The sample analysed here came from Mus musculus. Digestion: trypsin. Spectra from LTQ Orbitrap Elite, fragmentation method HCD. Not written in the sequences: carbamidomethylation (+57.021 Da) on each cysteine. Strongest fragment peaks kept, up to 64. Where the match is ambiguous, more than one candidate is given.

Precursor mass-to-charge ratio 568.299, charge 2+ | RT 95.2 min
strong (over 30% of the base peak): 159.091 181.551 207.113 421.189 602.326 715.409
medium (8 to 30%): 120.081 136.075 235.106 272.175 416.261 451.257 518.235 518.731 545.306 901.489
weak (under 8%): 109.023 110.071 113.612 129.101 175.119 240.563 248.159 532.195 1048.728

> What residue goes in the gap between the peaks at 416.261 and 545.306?
Taking the difference yields 129.045, in agreement with glutamate (E), residue mass 129.043.

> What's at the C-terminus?
R, that is, arginine.

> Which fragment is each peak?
{"y5": 602.33, "y6": 715.41, "Imm-W": 159.09, "a2": 207.11, "b3": 421.19, "y7": 901.49, "b2": 235.11, "Imm-F": 120.08, "y4": 545.31, "y3": 416.26, "y1": 175.12}

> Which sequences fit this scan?
#1 SFWLGELQR (confidence 99%)